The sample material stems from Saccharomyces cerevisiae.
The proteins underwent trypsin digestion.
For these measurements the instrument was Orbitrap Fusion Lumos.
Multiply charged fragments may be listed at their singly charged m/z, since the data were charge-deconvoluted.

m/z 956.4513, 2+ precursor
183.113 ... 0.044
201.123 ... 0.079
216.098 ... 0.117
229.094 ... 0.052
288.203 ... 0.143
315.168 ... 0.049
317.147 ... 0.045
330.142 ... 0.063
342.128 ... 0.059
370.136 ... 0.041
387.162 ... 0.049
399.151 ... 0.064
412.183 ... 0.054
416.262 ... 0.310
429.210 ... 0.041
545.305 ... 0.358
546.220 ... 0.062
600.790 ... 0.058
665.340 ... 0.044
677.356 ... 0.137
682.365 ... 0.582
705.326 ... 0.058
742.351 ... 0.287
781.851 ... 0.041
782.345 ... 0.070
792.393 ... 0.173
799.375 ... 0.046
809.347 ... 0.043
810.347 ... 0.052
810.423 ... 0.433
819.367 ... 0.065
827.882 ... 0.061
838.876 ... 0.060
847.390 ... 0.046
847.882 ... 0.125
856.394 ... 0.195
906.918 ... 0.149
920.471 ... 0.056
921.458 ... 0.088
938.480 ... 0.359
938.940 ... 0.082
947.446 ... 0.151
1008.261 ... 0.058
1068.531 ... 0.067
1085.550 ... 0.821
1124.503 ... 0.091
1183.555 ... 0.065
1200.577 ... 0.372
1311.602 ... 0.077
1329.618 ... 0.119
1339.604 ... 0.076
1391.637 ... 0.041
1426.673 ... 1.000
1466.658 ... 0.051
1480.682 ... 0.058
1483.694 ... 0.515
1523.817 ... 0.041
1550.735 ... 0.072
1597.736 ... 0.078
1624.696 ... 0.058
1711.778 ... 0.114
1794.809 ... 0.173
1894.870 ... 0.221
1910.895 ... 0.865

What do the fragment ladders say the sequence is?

The precursor ion (m/z 956.4513, charge 2+) has a neutral mass of 1910.888 Da.

The y ladder begins at 19.018 (water plus a proton) and is read from the C-terminus:
y2 288.203: +269.185 = possibly L/I + R
y3 416.262: +128.059 = Q
y4 545.305: +129.043 = E
y5 682.365: +137.060 = H
y6 810.423: +128.058 = Q
y7 938.480: +128.057 = Q
y8 1085.550: +147.070 = F
y9 1200.577: +115.027 = D
y10 1329.618: +129.041 = E
y11 1426.673: +97.055 = P
y12 1483.694: +57.021 = G
y13 1597.736: +114.042 = N
y(n) 1711.778: +114.042 = a gap consistent with N, or G + G
Between the last y ion and the whole peptide (MH+): 200.12 = possibly L/I + S, or T + V

b fragments, read from the N-terminus, starting with one proton (1.007):
b2 201.123: +200.116 = possibly L/I + S, or T + V
b(n) 315.168: +114.045 = a gap consistent with N, or G + G
b(n) 429.210: +114.042 = N
b(n) 1624.696: +1195.486 = residues left unassigned
Last b ion to whole peptide (MH+, less water): 269.19 = possibly L/I + R

Combined: {200.116}{114.045}NGPEDFQQHEQ{269.185}. These steps give only the mass of each gap.

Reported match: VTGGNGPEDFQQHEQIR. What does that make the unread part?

Gap 200.116 -> VT (200.116)
Gap 114.045 -> GG (114.043)
Gap 269.185 -> IR (269.185)
Total: 1910.887 Da calculated, 1910.888 Da from the precursor.

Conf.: 0.99
Fragment annotation: {"b2-H2O": 183.113, "b2": 201.123, "internal-TGG": 216.098, "internal-GGN": 229.094, "y2": 288.203, "b4": 315.168, "internal-TGGN": 330.142, "internal-PED": 342.128, "internal-GPED": 399.151, "b5-NH3": 412.183, "y3": 416.262, "b5": 429.210, "y4": 545.305, "y9^2+": 600.790, "y5-NH3": 665.340, "y5": 682.365, "y11-NH3^2+": 705.326, "y12^2+": 742.351, "y13^2+": 799.375, "b9-H2O": 809.347, "y6": 810.423, "y14-NH3^2+": 819.367, "y14^2+": 827.882, "y15-H2O^2+": 847.390, "y15-NH3^2+": 847.882, "y15^2+": 856.394, "y16^2+": 906.918, "y7-H2O": 920.471, "y7-NH3": 921.458, "y7": 938.480, "precursor-H2O^2+": 947.446, "y8-NH3": 1068.531, "y8": 1085.550, "y9-NH3": 1183.555, "y9": 1200.577, "y10-H2O": 1311.602, "y10": 1329.618, "y11": 1426.673, "y12-NH3": 1466.658, "y12": 1483.694, "y13": 1597.736, "b15": 1624.696, "y15": 1711.778, "y16-H2O": 1794.809}